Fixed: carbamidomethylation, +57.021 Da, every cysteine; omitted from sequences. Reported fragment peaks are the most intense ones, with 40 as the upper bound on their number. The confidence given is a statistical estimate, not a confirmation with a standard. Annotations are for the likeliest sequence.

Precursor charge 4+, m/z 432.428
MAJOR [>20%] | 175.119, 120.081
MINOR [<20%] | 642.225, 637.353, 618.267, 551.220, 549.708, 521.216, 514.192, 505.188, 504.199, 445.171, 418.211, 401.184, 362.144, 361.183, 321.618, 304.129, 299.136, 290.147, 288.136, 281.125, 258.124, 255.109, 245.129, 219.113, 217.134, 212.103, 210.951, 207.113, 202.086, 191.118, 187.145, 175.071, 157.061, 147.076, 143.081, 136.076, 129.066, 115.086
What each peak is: no assignments
Putative peptide: unknown

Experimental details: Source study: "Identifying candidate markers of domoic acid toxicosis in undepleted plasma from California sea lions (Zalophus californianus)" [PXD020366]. In terms of species, the sample is from Zalophus californianus. Re-analysis of undepleted plasma from California sea lions with or without chronic domoic acid toxicosis, to find candidate protein markers of the disease. 31 plasma samples (14 with toxicosis, 17 without) were analysed in randomized order by label-free shotgun proteomics, with a pooled sample as technical replicate. Recorded for this sample: material: plasma, undepleted. Digestion: trypsin. Data acquired on Orbitrap Fusion Lumos.